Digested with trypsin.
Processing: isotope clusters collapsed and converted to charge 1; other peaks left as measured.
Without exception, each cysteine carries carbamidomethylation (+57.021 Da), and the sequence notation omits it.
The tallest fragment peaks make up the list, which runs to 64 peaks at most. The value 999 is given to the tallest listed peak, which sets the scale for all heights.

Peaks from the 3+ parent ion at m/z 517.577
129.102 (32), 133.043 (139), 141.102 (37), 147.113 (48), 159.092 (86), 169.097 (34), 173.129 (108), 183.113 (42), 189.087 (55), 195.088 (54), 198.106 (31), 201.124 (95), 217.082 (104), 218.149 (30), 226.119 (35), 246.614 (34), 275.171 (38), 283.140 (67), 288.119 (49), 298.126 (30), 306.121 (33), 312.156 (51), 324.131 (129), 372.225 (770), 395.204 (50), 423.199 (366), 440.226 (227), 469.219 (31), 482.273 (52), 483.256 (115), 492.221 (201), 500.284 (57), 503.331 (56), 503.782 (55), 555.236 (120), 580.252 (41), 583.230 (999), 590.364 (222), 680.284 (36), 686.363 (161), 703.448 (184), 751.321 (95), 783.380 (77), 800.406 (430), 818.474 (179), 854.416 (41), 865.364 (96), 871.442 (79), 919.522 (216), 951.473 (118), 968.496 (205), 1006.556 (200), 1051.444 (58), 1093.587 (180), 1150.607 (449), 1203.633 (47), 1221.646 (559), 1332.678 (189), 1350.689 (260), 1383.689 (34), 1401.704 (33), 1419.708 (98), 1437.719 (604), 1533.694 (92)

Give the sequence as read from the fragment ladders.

Precursor (3+) at m/z 517.577: neutral mass 1549.709 Da.

y series from the C-terminal end, starting value H2O + H+ (19.018):
y1 147.113: +128.095 = K
y2 218.149: +71.036 = A
y3 275.171: +57.022 = G
y4 372.225: +97.054 = P
y5 500.284: +128.059 = Q
y6 686.363: +186.079 = W
y7 800.406: +114.043 = N
y8 871.442: +71.036 = A
y9 968.496: +97.054 = P
Spacing between the final y ion and MH+: 582.22 = an unresolved gap

We read the b series from the N-terminus, starting from a proton (1.007):
b2 195.088: +194.081 = perhaps G + H (order unknown)
b3 324.131: +129.043 = E
b4 423.199: +99.068 = V
b5 583.230: +160.031 = C(+57.02)
b6 680.284: +97.054 = P
b7 751.321: +71.037 = A
b8 865.364: +114.043 = N
b9 1051.444: +186.080 = W

Combined: <194.081>EVCPANWQPGAK. These steps give only the mass of each gap.

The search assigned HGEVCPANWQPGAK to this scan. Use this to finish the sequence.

- HG: calculated 194.080, observed 194.081
Total: 1549.710 Da calculated, 1549.709 Da from the precursor.

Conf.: 0.99
Labelled peaks: 147.11 = y1; 218.15 = y2; 275.17 = y3; 372.23 = y4; 500.28 = y5; 686.36 = y6; 800.41 = y7; 871.44 = y8; 968.50 = y9; 195.09 = b2; 324.13 = b3; 423.20 = b4; 583.23 = b5; 680.28 = b6; 751.32 = b7; 865.36 = b8; 1051.44 = b9; 129.10 = y1-18; 201.12 = y2-17; 483.26 = y5-17; 783.38 = y7-17; 854.42 = y8-17; 951.47 = y9-17; 306.12 = b3-18; 395.20 = a4; 555.24 = a5; 141.10 = int(PA-28); 169.10 = int(PA); 226.12 = int(QP); 283.14 = int(PAN); 469.22 = int(PANW); 133.04 = immonium C(cam); 159.09 = immonium W